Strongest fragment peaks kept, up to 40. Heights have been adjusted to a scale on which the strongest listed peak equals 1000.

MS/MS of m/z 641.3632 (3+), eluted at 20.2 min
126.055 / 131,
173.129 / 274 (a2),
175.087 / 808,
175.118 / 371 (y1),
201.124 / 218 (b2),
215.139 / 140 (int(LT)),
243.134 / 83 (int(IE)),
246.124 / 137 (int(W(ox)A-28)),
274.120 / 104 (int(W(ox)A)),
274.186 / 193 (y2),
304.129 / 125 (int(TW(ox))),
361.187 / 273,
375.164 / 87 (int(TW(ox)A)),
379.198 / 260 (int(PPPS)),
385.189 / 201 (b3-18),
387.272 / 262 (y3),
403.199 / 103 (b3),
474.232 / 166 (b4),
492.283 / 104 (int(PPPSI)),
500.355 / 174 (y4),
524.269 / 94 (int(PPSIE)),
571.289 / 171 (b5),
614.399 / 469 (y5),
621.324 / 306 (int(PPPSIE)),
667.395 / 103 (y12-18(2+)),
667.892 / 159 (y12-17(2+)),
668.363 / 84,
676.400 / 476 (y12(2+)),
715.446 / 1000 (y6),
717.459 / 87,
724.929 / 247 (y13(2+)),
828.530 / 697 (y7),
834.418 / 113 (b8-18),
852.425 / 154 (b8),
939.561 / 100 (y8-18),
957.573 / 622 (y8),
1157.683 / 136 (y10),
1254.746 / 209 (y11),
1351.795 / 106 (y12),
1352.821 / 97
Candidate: VTW(ox)APPPSIELTNLLVR
Conf.: strong, 90%
Could also be: none
Mods: oxidation on W3
Formula: C89H144N22O25
Theoretical neutral mass: 1921.0673 Da
Intensity explained: 85%
Neutral mass: 1921.068 Da
Order not shown by the fragments: V1-T2

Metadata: Sample conditions: strain: H9c2. The proteins underwent trypsin digestion. Peptides were fragmented with HCD.